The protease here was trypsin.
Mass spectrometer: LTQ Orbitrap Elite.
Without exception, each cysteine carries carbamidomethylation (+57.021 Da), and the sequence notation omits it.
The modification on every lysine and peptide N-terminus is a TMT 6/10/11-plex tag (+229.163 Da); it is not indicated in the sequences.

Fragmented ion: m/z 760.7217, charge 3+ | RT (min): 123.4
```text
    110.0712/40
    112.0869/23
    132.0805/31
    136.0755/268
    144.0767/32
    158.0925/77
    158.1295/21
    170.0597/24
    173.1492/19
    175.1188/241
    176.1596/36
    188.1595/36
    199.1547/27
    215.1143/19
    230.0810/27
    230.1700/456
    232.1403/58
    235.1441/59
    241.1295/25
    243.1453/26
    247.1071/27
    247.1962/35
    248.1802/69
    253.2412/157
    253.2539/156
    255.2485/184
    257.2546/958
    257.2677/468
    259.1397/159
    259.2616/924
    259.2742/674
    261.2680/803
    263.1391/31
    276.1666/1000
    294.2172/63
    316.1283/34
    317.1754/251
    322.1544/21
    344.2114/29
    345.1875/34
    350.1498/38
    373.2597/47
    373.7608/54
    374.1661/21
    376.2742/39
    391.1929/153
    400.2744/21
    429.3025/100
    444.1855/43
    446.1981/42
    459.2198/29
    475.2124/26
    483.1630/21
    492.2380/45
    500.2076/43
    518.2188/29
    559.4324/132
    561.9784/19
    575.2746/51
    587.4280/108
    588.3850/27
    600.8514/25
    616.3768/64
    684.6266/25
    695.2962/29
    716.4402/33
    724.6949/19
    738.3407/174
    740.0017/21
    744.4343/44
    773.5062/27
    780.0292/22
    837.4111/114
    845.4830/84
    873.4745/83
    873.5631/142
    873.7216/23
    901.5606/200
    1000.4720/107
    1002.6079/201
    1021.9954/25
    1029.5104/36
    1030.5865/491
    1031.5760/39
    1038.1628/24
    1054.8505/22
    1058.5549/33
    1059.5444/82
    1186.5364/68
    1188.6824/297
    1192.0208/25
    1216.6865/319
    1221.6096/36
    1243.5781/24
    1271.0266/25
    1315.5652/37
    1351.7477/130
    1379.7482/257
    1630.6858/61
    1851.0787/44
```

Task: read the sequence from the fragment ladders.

The neutral mass calculated from the precursor m/z 760.7217 and charge 3+ is 2279.143 Da.

Reading from the C-terminal end, the y series starts at water plus a proton (19.018):
y1 175.1188: +156.1010 = R
y2 276.1666: +101.0478 = T
y3 391.1929: +115.0263 = D
y4 492.2380: +101.0451 = T
End of the y ladder to MH+: 1787.91 = an open gap

The b series is read from the N-terminus and starts from a proton (1.007):
b1 587.4280: +586.4207 = K(+229.16) with the terminal +229.16
b2 773.5062: +186.0782 = W
b3 901.5606: +128.0544 = Q
b5 1216.6865: +315.1259 = a mass that would fit E + W
b6 1379.7482: +163.0617 = Y

Given the precursor mass, the b ion at 1379.7482 and the y ion at 492.2380 break bonds that are 409.17 apart: an open gap

So far the sequence reads KWQ<gap 315.1259>Y<gap 409.17>TDTR, with masses in place of the unread parts.

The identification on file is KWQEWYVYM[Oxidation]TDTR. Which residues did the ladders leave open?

315.1259 = EW (calculated 315.122)
409.17 = VYM[Oxidation] (calculated 409.167)
Peptide mass: 2279.145 Da (calculated).

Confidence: confident
Ion assignments:
y1	175.1188
y2	276.1666
y3	391.1929
y4	492.2380
b1	587.4280
b1²⁺	294.2172
b2	773.5062
b3	901.5606
b5	1216.6865
b6	1379.7482
y1-NH3	158.0925
y2-NH3	259.1397
y3-NH3	374.1661
y4-NH3	475.2124
y5-CH4SO	575.2746
y6-CH4SO	738.3407
y7-CH4SO	837.4111
y8-CH4SO	1000.4720
a1	559.4324
a3	873.5631
a6	1351.7477
internal WQE	444.1855
imm. R-NH3	112.0869
imm. Y	136.0755
intact tag	230.1700